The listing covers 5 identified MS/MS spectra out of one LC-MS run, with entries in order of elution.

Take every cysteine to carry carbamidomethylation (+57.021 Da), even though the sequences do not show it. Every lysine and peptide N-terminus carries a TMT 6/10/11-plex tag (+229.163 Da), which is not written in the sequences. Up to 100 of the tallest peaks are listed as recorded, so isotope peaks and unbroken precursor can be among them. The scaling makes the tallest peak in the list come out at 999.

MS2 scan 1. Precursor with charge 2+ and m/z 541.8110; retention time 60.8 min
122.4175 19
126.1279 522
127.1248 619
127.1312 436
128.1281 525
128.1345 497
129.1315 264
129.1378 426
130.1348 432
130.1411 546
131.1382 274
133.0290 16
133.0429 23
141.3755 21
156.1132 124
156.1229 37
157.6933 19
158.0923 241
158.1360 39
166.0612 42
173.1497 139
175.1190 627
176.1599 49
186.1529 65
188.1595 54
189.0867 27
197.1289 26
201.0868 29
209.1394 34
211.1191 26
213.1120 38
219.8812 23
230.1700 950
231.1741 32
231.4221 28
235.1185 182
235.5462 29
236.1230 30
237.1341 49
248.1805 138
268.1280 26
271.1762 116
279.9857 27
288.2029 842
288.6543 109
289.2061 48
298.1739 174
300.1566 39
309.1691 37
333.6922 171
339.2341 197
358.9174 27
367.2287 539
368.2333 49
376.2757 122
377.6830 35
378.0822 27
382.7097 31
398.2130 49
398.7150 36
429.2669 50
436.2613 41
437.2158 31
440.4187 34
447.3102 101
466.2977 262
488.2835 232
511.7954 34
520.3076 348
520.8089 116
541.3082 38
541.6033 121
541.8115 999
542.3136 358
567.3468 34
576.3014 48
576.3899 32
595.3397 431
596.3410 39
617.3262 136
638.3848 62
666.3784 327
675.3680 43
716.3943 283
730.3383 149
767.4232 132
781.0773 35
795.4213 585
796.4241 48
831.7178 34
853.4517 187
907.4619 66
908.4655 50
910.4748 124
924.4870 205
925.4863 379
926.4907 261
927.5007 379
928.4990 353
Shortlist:
1. HVEAELR | confident
Chemical formula: C44[13C]4H80N13[15N]O14 | Protein's organism: Homo sapiens | Order not fixed by the main ion series: none
Fragment annotation:
tag reporter 126.1279
tag reporter 127.1248
tag reporter 127.1312
tag reporter 128.1281
tag reporter 128.1345
tag reporter 129.1315
tag reporter 129.1378
tag reporter 130.1348
tag reporter 130.1411
tag reporter 131.1382
y_1-17 158.0923
y_1 175.1190
int. EA 201.0868
intact tag 230.1700
intact tag 13C 231.1741
y_2-17 271.1762
y_2 288.2029
y_2 13C 289.2061
int. VEA 300.1566
y_5(2+) 309.1691
b_4(2+) 333.6922
a_1 339.2341
b_1 367.2287
b_1 13C 368.2333
b_5(2+) 398.2130
b_5(2+) 13C 398.7150
b_2 466.2977
y_4 488.2835
p(2+) 541.8115
p(2+) 13C 542.3136
a_3 567.3468
b_3 595.3397
b_3 13C 596.3410
y_5 617.3262
a_4 638.3848
b_4 666.3784
y_6 716.3943
a_5 767.4232
b_5 795.4213
b_5 13C 796.4241

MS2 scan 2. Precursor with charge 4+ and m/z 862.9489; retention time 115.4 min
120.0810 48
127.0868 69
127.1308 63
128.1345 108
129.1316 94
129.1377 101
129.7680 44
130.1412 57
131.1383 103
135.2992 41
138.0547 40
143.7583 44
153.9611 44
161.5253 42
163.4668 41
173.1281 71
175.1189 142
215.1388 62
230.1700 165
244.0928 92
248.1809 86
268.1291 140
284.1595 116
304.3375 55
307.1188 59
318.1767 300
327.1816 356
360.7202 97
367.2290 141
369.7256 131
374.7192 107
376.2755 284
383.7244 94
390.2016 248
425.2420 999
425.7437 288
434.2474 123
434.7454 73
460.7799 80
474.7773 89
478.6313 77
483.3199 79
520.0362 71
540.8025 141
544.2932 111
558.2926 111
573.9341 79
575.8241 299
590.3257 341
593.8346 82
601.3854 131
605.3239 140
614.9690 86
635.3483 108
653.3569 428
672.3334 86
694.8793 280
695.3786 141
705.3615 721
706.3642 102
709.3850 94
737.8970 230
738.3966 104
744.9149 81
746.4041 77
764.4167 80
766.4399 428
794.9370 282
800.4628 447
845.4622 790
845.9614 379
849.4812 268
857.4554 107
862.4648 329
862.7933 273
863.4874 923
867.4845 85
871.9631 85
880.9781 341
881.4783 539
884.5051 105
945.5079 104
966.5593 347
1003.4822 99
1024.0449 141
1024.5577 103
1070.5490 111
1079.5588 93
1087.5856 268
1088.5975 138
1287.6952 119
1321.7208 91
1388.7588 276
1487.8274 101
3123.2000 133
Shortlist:
1. HQGTITVNEEGTQATTVTTVGFM(ox)PLSTQVR | fairly confident
Chemical formula: C144[13C]4H243N40[15N]O51S | Protein's organism: Homo sapiens | Order not fixed by the main ion series: Q2-T4, E10-M23, P24-L25, S26-V29
Fragment annotation:
immonium F 120.0810
tag reporter 127.1308
tag reporter 128.1345
tag reporter 129.1316
tag reporter 129.1377
tag reporter 130.1412
tag reporter 131.1383
y_1 175.1189
intact tag 230.1700
b_4-18(2+) 318.1767
b_4(2+) 327.1816
b_1 367.2290
b_5-18(2+) 374.7192
b_5(2+) 383.7244
b_6-18(2+) 425.2420
b_6-18(2+) 13C 425.7437
b_6(2+) 434.2474
b_6(2+) 13C 434.7454
b_7-18(2+) 474.7773
b_8(2+) 540.8025
y_5 590.3257
b_9(2+) 605.3239
b_4-18 635.3483
b_4 653.3569
b_5 766.4399
y_7 800.4628
b_6-18 849.4812
b_6 867.4845
b_7 966.5593
y_10-64 1087.5856
y_10-64 13C 1088.5975
y_13-64 1388.7588
y_14-64 1487.8274

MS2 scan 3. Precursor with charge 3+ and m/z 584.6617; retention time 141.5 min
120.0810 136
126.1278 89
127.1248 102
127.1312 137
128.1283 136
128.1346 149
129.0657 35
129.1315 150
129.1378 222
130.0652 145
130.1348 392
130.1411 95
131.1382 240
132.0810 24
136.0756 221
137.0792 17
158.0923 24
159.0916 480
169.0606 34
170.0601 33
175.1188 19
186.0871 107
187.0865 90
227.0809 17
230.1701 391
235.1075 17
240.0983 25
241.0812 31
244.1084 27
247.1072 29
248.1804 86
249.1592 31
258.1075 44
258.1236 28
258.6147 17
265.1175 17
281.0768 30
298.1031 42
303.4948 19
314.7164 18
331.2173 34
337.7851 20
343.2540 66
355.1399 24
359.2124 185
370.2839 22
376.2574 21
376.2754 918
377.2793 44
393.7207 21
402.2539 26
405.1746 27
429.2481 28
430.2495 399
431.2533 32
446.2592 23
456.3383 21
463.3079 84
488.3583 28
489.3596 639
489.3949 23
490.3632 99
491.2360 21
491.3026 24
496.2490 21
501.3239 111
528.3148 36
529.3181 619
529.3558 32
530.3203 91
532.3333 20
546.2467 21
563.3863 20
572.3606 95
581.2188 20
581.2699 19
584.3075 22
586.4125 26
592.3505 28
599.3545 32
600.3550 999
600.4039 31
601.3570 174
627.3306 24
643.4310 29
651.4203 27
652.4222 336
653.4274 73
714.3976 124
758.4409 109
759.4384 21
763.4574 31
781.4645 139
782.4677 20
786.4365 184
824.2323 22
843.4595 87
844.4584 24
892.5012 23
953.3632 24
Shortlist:
1. EAVAWGQEYLK | confident
Chemical formula: C76[13C]8H128N16[15N]2O22 | Protein's organism: Homo sapiens | Order not fixed by the main ion series: none
Fragment annotation:
tag reporter 126.1278
tag reporter 127.1248
tag reporter 127.1312
tag reporter 128.1283
tag reporter 128.1346
tag reporter 129.1315
tag reporter 129.1378
tag reporter 130.1348
tag reporter 130.1411
tag reporter 131.1382
immonium Y 136.0756
immonium Y 13C 137.0792
int. GQ-28 158.0923
immonium W 159.0916
int. GQ 186.0871
intact tag 230.1701
int. QE-18 240.0983
int. WG 244.1084
int. QE 258.1075
int. AW 258.1236
a_1 331.2173
b_1 359.2124
y_1 376.2754
y_1 13C 377.2793
a_2 402.2539
b_2 430.2495
b_2 13C 431.2533
y_5-18(2+) 446.2592
y_2 489.3596
y_2 13C 490.3632
a_3 501.3239
b_3 529.3181
b_3 13C 530.3203
a_4 572.3606
b_4 600.3550
b_4 13C 601.3570
y_3 652.4222
y_3 13C 653.4274
a_5 758.4409
a_5 13C 759.4384
y_4-18 763.4574
y_4 781.4645
y_4 13C 782.4677
b_5 786.4365
b_6 843.4595
b_6 13C 844.4584
y_5-17 892.5012

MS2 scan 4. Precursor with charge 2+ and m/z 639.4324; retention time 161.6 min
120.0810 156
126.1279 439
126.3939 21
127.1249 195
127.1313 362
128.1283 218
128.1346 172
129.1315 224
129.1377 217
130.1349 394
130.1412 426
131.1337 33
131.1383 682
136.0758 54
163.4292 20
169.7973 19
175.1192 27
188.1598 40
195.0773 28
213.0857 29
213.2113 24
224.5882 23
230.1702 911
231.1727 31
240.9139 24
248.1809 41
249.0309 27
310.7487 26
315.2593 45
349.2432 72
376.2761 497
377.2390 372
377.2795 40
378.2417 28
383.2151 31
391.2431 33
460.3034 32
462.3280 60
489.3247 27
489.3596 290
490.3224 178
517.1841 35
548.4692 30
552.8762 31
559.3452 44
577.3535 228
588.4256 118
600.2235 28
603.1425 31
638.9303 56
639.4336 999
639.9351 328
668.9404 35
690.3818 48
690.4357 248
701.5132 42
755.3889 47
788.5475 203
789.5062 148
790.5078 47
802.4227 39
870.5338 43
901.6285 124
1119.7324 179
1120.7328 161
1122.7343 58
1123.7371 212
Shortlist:
1. FISLVLK | fairly confident
2. FLSIVLK | doubtful
The sequence fits with Ile and with Leu.
Chemical formula: C57[13C]8H110N10[15N]2O13 | Order not fixed by the main ion series: none
Fragment annotation, assuming the first:
immonium F 120.0810
tag reporter 126.1279
tag reporter 127.1249
tag reporter 127.1313
tag reporter 128.1283
tag reporter 128.1346
tag reporter 129.1315
tag reporter 129.1377
tag reporter 130.1349
tag reporter 130.1412
tag reporter 131.1337
tag reporter 131.1383
intact tag 230.1702
intact tag 13C 231.1727
a_1 349.2432
y_1 376.2761
b_1 377.2390
y_1 13C 377.2795
b_1 13C 378.2417
a_2 462.3280
y_2 489.3596
b_2 490.3224
b_3-18 559.3452
b_3 577.3535
y_3 588.4256
p(2+) 639.4336
p(2+) 13C 639.9351
b_4 690.4357
y_4 701.5132
y_5 788.5475
b_5 789.5062
b_5 13C 790.5078
y_6 901.6285

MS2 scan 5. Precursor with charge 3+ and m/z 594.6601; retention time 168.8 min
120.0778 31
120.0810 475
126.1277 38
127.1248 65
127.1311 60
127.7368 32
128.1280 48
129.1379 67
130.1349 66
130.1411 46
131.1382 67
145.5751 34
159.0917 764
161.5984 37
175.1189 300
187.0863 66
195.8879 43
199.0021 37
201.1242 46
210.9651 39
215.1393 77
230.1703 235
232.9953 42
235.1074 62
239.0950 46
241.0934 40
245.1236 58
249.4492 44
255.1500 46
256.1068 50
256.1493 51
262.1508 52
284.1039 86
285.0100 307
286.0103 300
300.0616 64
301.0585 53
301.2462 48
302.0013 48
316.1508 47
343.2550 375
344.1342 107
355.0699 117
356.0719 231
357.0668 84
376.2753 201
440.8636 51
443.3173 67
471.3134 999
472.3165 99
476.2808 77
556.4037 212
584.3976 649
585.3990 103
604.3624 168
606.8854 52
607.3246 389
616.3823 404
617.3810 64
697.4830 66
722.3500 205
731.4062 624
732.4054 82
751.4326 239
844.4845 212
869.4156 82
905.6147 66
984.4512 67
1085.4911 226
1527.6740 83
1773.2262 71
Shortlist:
1. LQIITDFDMTLSR | confident
Chemical formula: C76[13C]4H133N18[15N]O24S | Protein's organism: Homo sapiens | Order not fixed by the main ion series: T10-L11
Fragment annotation:
immonium F 120.0810
tag reporter 126.1277
tag reporter 127.1248
tag reporter 127.1311
tag reporter 128.1280
tag reporter 129.1379
tag reporter 130.1349
tag reporter 130.1411
tag reporter 131.1382
y_1 175.1189
int. LS 201.1242
int. IT 215.1393
intact tag 230.1703
y_2-17 245.1236
y_2 262.1508
b_1 343.2550
a_2 443.3173
b_2 471.3134
b_2 13C 472.3165
y_4 476.2808
a_3 556.4037
b_3 584.3976
b_3 13C 585.3990
y_5 607.3246
b_4 697.4830
y_6 722.3500
y_7 869.4156
y_8 984.4512
y_9 1085.4911

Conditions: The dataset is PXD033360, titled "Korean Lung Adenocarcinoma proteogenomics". The sample analysed here came from Homo sapiens. Conditions of this sample: material: lung tissue; clinical group: never-smoker lung adenocarcinoma without EGFR or ALK alteration; extract: tryptic peptides, high-pH reversed-phase fraction, global proteome; fraction: 12. Protease for the digest: trypsin. Spectra from Q Exactive, fragmentation method HCD.